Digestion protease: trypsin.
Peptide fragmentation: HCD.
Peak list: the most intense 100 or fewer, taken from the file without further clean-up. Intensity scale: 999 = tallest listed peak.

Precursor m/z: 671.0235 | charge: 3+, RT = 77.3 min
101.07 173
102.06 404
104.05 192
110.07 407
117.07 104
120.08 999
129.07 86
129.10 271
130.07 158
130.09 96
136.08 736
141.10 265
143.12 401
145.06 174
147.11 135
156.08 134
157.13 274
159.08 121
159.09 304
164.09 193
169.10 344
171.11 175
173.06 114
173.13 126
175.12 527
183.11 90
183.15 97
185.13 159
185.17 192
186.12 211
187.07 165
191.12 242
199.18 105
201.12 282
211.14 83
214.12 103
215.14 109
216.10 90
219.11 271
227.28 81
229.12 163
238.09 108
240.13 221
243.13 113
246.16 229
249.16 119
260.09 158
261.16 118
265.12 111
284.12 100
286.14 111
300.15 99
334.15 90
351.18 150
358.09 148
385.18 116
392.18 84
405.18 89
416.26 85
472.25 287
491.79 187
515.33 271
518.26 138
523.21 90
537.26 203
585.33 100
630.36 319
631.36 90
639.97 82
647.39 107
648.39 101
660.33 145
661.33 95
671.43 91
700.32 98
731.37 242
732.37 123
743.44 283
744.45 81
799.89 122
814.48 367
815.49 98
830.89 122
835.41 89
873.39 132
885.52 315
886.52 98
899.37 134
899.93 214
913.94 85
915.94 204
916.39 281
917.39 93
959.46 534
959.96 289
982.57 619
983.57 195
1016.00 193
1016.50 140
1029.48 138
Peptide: (carb)-HGIWYTDLPAALDVIQR (85%); alternatively other (15%)
Modified residues: carbamylation on the N-terminus
Elemental formula: C92H139N25O26
Theoretical neutral mass: 2010.0323 Da
Mass error: +8.1 ppm
Matched intensity: 35%
Backbone bonds with an ion: 13 of 16
Residues whose order the peaks leave open: H1-G2, T6-D7, I15-Q16
Peaks accounted for: imm(Q) (101.07); imm(H) (110.07); imm(Y) (136.08); imm(W) (159.09); y1 (175.12); b2 (238.09); int. PAA (240.13); int. ALD (300.15); b3 (351.18); b6-H2O++ (392.18); y3 (416.26); y9++ (491.79); y4 (515.33); b4 (537.26); y5 (630.36); y5 M+1 (631.36); b5 (700.32); y6 (743.44); y6 M+1 (744.45); y7 (814.48); y7 M+1 (815.49); y8 (885.52); y8 M+1 (886.52); b7 (916.39); b7 M+1 (917.39); y9 (982.57); y9 M+1 (983.57); b8 (1029.48)